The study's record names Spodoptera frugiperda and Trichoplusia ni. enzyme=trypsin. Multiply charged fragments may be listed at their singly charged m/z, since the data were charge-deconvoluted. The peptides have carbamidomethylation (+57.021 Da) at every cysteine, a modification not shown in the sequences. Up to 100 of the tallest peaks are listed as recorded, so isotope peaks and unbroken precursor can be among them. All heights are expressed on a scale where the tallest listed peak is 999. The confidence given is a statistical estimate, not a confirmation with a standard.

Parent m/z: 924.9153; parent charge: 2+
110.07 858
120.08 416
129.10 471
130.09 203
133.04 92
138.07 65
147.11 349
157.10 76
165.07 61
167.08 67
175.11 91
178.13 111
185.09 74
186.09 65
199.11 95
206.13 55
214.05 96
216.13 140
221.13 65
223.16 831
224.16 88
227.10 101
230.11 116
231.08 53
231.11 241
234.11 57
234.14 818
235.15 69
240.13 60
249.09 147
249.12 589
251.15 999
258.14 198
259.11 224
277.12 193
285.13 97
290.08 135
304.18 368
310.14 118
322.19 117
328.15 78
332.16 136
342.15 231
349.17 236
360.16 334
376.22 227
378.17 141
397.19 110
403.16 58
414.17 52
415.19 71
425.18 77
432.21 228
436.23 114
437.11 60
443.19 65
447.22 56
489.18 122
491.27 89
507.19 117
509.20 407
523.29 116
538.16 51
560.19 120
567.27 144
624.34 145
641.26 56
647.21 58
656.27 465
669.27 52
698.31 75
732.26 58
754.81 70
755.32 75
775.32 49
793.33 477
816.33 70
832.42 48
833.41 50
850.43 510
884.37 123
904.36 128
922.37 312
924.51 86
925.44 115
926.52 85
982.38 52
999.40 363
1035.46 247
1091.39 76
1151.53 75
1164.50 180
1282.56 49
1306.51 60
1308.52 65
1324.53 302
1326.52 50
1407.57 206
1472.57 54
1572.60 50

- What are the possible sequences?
  HLANMMGEDPETFTQK
Posterior probability: 99%
Runners-up: none

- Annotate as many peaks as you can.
  immonium H = 110.07 | immonium F = 120.08 | y1-H2O = 129.10 | y1-NH3 = 130.09 | y1 = 147.11 | a2 = 223.16 | a2 13C = 224.16 | b2 = 251.15 | y2-NH3 = 258.14 | b3-H2O = 304.18 | internal PET-H2O = 310.14 | b3 = 322.19 | internal PET = 328.15 | y3 = 376.22 | b4 = 436.23 | y4 = 523.29 | b5 = 567.27 | y5 = 624.34 | b6 = 698.31 | y7-H2O = 832.42 | y7 = 850.43 | b9-NH3 = 982.38 | b9 = 999.40 | y10 = 1151.53 | y11 = 1282.56 | b12-H2O = 1308.52

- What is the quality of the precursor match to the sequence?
  m/z calculated: 924.9164. Resulting error: -1.2 ppm.

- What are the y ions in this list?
  y1, y3, y4, y5, y7, y10 and y11.